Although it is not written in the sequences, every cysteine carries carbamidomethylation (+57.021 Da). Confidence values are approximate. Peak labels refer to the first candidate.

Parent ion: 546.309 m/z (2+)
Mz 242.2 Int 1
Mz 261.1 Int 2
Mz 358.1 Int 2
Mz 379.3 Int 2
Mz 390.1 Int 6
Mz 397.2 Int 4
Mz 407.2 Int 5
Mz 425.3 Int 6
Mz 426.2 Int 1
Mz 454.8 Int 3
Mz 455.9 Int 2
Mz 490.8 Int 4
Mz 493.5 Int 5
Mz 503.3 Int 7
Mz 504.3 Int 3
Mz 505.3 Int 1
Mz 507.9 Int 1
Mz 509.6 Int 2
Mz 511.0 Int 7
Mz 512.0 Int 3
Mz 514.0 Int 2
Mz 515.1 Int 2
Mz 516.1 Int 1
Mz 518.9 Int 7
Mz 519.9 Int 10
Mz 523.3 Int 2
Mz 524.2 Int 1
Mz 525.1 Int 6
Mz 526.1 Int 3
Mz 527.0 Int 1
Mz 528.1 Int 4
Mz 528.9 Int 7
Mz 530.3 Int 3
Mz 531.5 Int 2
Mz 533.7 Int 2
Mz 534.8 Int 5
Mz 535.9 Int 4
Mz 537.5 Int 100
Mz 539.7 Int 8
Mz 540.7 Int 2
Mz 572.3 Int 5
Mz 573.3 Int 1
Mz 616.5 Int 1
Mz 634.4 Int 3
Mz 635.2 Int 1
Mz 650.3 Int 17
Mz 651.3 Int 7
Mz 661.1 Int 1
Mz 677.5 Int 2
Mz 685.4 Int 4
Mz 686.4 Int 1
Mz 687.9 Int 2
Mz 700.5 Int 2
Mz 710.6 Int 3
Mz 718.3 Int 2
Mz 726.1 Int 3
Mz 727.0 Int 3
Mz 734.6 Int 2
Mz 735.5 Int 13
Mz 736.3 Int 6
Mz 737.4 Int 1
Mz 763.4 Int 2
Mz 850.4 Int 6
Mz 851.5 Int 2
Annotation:
- y3 +ENK, 390.1
- y4 +I, 503.3
- y5 +F, 650.3
- y6 +I, 763.4
- y7 +S, 850.4
- b4-NH3, 425.3
- b5-NH3, 572.3
- b6-NH3, 685.4
- precursor-H2O++, 537.5
- b4-NH3 isotope, 426.2
- b5-NH3 isotope, 573.3
- y5 isotope, 651.3
- b6-NH3 isotope, 686.4
- y7 isotope, 851.5
Top hit: QLSIFIENK - secure, 99%
Modifications: none
Intensity explained: 51%
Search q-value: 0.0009
Observed mass: 1090.603 Da

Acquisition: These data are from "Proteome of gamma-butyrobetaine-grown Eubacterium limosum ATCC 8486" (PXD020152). In terms of species, the sample is from Eubacterium limosum. The peptides come from proteins digested with trypsin. Which instrument? Orbitrap Fusion. The fragment scans are low resolution (about ±0.5 m/z).